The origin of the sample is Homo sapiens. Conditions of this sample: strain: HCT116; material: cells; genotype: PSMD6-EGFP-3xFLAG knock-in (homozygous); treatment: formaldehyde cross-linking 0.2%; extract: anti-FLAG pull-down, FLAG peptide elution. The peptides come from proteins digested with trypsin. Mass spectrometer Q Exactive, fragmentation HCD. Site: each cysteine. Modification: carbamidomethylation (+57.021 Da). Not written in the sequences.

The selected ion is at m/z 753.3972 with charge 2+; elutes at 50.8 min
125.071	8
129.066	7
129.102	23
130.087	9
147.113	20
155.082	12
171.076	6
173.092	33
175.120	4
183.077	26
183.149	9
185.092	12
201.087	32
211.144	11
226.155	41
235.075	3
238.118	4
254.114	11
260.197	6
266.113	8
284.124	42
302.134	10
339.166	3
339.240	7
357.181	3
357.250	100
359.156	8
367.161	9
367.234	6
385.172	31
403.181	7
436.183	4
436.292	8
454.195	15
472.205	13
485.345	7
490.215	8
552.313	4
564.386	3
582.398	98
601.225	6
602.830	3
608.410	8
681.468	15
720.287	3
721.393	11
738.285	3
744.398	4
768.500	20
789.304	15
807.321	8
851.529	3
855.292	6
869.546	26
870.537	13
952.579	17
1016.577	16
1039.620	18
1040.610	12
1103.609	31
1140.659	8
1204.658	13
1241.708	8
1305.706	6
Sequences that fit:
1. [+26.0157]-SSTTSM[+15.9949]TSVPKPLK (fairly confident)
Error: -0.6 ppm; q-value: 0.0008; Protein match: 26S proteasome non-ATPase regulatory subunit 2 (PSMD2, Q13200); Protein positions: 84-97; Neutral mass: 1504.780 Da; Residues whose order the peaks leave open: S1-S2
Matched peaks:
ion	m/z
y1 +K	147.113
y2 +L	260.197
y3 +P	357.250
y4 +K	485.345
y5 +P	582.398
y6 +V	681.468
y7 +S	768.500
y8 +T	869.546
y9 +M[+15.9949]	1016.577
y10 +S	1103.609
y10^2+	552.313
y11 +T	1204.658
y11^2+	602.830
y12 +T	1305.706
b2 +[+26.0157]-SS	201.087
b3 +T	302.134
b4 +T	403.181
b5 +S	490.215
y1-18	129.102
y1-17	130.087
y3-18	339.240
y8-18	851.529
y9-64	952.579
y10-64	1039.620
y11-64	1140.659
y12-64	1241.708
b2-18	183.077
b3-18	284.124
b4-18	385.172
b5-18	472.205
b7-18	720.287
b8-18	807.321
a2	173.092
precursor-18^2+	744.398
int. PL-28	183.149
int. PL	211.144
int. PK	226.155
int. SM[+15.9949]	235.075
int. PKPL	436.292